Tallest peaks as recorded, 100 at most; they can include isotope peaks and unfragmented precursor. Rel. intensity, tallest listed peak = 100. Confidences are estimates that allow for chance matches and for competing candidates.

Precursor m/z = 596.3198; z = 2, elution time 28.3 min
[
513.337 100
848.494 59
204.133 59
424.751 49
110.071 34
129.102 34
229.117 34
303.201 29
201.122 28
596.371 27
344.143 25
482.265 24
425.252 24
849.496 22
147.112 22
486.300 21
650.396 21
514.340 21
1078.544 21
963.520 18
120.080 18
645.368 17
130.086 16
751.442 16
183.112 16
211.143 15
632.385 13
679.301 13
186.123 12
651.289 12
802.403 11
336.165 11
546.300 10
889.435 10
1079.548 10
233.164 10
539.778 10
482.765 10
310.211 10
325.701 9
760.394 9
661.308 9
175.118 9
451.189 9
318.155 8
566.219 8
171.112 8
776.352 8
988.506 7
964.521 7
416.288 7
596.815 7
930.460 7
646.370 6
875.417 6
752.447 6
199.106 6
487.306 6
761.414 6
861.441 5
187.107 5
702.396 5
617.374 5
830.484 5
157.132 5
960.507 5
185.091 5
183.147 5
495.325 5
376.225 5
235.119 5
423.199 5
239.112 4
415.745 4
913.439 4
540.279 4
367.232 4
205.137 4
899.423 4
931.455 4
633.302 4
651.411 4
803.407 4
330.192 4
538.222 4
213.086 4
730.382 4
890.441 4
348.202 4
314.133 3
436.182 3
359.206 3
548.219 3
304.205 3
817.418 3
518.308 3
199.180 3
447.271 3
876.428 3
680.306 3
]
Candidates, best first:
- LDDPTHPLVGK [0.99]
Elemental formula: C53H86N14O17
Calculated mass: 1190.6295 Da
Precursor mass error: -3.8 ppm
Explained intensity: 77%
Bonds covered: 10 of 10
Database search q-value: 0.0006
Neutral mass: 1190.625 Da
Cleavage: one end was not made by the enzyme
Peak labels:
- 513.337: y5
- 848.494: y8
- 204.133: y2
- 424.751: y8^2
- 110.071: immonium H
- 129.102: y1-18
- 229.117: b2
- 303.201: y3
- 201.122: a2
- 344.143: b3
- 482.265: y9^2
- 425.252: y8^2 iso1
- 849.496: y8 iso1
- 147.112: y1
- 650.396: y6
- 514.340: y5 iso1
- 1078.544: y10
- 963.520: y9
- 645.368: int. PTHPLV
- 130.086: y1-17
- 751.442: y7
- 211.143: int. PL
- 679.301: b6
- 186.123: y2-18
- 336.165: int. PTH
- 546.300: int. PTHPL
- 889.435: b8
- 1079.548: y10 iso1
- 539.778: y10^2
- 482.765: y9^2 iso1
- 310.211: int. PLV
- 325.701: y6^2
- 451.189: int. DPTH
- 318.155: int. PTH-18
- 171.112: int. PT-28
- 776.352: b7
- 988.506: b9
- 964.521: y9 iso1
- 416.288: y4
- 646.370: int. PTHPLV iso1
- 752.447: y7 iso1
- 199.106: int. PT
- 861.441: a8
- 187.107: y2-17
- 830.484: y8-18
- 960.507: a9
- 185.091: int. DP-28
- 183.147: int. PL-28
- 376.225: y7^2
- 235.119: int. HP
- 239.112: int. TH
- 415.745: y8-18^2
- 540.279: y10^2 iso1
- 367.232: int. PLVG
- 205.137: y2 iso1
- 213.086: int. DP
- 890.441: b8 iso1
- 348.202: int. HPL
- 314.133: int. DPT
- 304.205: y3 iso1
- 447.271: int. HPLV
- 680.306: b6 iso1

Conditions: Proteins were digested with trypsin. The mass spectrometer used was Orbitrap Exploris 480, with HCD as the fragmentation method.